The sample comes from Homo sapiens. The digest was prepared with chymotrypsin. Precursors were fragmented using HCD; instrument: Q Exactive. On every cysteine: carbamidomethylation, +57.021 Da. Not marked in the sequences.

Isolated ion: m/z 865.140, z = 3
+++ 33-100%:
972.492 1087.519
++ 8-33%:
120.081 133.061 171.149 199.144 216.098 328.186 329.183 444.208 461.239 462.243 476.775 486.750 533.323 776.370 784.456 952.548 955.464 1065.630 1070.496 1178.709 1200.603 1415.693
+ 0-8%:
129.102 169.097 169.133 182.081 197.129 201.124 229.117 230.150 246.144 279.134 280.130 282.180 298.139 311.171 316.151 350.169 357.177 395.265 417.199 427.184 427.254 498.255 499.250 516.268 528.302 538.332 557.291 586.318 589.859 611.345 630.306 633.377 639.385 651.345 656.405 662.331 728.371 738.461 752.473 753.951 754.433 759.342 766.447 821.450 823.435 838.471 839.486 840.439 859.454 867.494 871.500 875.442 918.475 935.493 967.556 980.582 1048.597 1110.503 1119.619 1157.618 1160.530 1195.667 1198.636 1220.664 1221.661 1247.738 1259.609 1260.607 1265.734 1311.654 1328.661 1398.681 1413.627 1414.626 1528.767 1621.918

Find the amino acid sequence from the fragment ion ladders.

Precursor at m/z 865.140 and 3+, hence neutral mass 2592.398 Da.

y ions read from the C-terminal end; the starting point is water plus a proton (19.018):
y1 133.061: +114.043 = N
y2 246.144: +113.083 = L/I
y? 662.331: +416.187 = a stretch of undetermined residues
y? 776.370: +114.039 = N
y? 875.442: +99.072 = V
y? 972.492: +97.050 = P
y? 1087.519: +115.027 = D
y? 1200.603: +113.084 = L/I
y? 1328.661: +128.058 = Q
y? 1415.693: +87.032 = S
y? 1528.767: +113.074 = L/I
How far from the last y ion to MH+? 1064.64 = a stretch of undetermined residues

b ladder as read from the N-terminus, with a proton (1.007) as the base:
b2 199.144: +198.137 = a mass that would fit V + V
b3 328.186: +129.042 = E
b4 427.254: +99.068 = V
b5 528.302: +101.048 = T
b7 784.456: +256.154 = tentatively K + Q, order unknown
b9 952.548: +168.092 = tentatively A + P, order unknown
b10 1065.630: +113.082 = L/I
b11 1178.709: +113.079 = L/I
b12 1265.734: +87.025 = S
b? 1621.918: +356.184 = a stretch of undetermined residues

These singly charged ions give only part of the sequence: [198.137 Da]EVT[256.154 Da][168.092 Da]LLSQLDPVN[416.187 Da]LN. I and L are not distinguished.

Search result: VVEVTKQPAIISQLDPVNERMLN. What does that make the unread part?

198.137: VV, 198.137 by calculation
256.154: KQ, 256.154 by calculation
168.092: PA, 168.090 by calculation
416.187: ERM, 416.184 by calculation
Calculated mass 2592.395 Da; observed 2592.398 Da.

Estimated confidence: 99%
Ions assigned: y(1) (133.061) | y(2) (246.144) | y(5) (662.331) | y(6) (776.370) | y(7) (875.442) | y(8) (972.492) | y(8)++ (486.750) | y(9) (1087.519) | y(10) (1200.603) | y(11) (1328.661) | y(12) (1415.693) | y(13) (1528.767) | b(2) (199.144) | b(3) (328.186) | b(4) (427.254) | b(5) (528.302) | b(7) (784.456) | b(9) (952.548) | b(9)++ (476.775) | b(10) (1065.630) | b(10)++ (533.323) | b(11) (1178.709) | b(11)++ (589.859) | b(12) (1265.734) | b(12)++ (633.377) | b(14)++ (753.951) | b(15) (1621.918) | y(2)-NH3 (229.117) | y(6)-NH3 (759.342) | y(8)-NH3 (955.464) | y(9)-NH3 (1070.496) | b(7)-H2O (766.447) | b(10)-NH3 (1048.597) | b(12)-H2O (1247.738) | a(2) (171.149) | prec-NH3+++ (859.454) | PA internal (169.097) | PV-CO internal (169.133) | PV internal (197.129) | VT internal (201.124) | SQ internal (216.098) | TK internal (230.150) | PAI internal (282.180) | PVN internal (311.171) | ISQ internal (329.183) | QLD internal (357.177) | PAII internal (395.265) | SQLD internal (444.208)